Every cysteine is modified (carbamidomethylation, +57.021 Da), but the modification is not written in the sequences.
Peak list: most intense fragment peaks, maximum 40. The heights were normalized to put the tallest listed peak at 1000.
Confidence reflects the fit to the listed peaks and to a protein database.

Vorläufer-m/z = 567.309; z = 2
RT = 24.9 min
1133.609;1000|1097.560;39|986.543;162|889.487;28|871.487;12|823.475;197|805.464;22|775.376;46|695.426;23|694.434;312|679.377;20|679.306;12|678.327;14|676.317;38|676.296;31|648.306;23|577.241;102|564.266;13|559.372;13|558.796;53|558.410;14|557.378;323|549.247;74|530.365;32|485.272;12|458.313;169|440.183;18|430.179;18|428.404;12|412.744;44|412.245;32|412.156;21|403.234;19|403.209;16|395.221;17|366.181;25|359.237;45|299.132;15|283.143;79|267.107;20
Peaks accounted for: precursor = 1133.609; y5 = 557.378; y6 = 694.434; y7 = 823.475; y4 = 458.313; y8 = 986.543; b4 = 577.241; a2 = 283.143; a4 = 549.247; precursor-NH3²⁺ = 558.796; b6 = 775.376; y3 = 359.237; b5 = 676.317; y7²⁺ = 412.245; int EHV = 366.181; y7-H2O = 805.464; int EH = 267.107; y7-H2O²⁺ = 403.234; b3 = 440.183
Candidates: {"FYEHVVIAR": "firm"}
Elemental formula: C54H80N14O13; Backbone bonds with an ion: 6 of 8; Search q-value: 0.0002; Measured neutral mass: 1132.603 Da; Peptide ends: one end was not made by the enzyme

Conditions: The sample comes from Caulobacter vibrioides NA1000. Experimental condition: strain: NA1000; medium: PYE. The peptides result from digestion with trypsin. Source instrument: timsTOF Pro.